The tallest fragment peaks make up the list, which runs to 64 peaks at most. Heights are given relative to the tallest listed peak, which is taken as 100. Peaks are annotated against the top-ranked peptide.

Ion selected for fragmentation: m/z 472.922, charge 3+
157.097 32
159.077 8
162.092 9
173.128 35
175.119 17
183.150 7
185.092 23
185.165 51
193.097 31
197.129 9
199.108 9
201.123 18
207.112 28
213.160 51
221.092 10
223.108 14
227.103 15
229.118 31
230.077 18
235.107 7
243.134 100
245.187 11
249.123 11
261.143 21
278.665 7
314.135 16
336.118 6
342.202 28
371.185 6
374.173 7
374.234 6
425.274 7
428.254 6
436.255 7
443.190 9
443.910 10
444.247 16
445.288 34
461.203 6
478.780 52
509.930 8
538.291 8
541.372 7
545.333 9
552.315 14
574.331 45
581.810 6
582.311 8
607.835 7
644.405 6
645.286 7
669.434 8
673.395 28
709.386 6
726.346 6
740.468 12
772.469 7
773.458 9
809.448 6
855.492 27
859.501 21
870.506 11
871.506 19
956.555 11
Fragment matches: y1 at 175.119; y4 at 445.288; y5 at 574.331; y6 at 673.395; y7 at 772.469; y8 at 859.501; y9 at 956.555; y9²⁺ at 478.780; y10²⁺ at 552.315; y12³⁺ at 443.910; b2 at 185.092; b3 at 314.135; b4 at 461.203; b6 at 645.286; y5-H2O²⁺ at 278.665; y11-H2O²⁺ at 607.835; b4-H2O at 443.190; b7-H2O at 726.346; a2 at 157.097; internal PEF at 374.173
Match: SPEFPSVVEAAKR, 99%
Modified residues: none; Elemental formula: C63H101N17O20; Bonds covered: 10 of 12; Protein match: Glycine--tRNA ligase beta subunit (glyS, O67898); Location: 555-567

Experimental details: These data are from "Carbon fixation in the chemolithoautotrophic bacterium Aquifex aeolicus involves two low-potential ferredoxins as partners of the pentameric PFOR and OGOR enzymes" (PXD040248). The analysed material came from Aquifex aeolicus. Cells lysed, total soluble and membrane proteins solubilised in 5% SDS, trypsin digested on S-Trap micro columns; nano-LC C18 (EASY-spray) on Q Exactive Plus, top-10 data-dependent acquisition, Proteome Discoverer/Sequest search. Experimental condition: strain: VF5; material: cells; medium: SME mineral medium with H2/CO2 and thiosulfate; time: late exponential phase; extract: soluble fraction. Protein cleavage by trypsin. These are HCD spectra.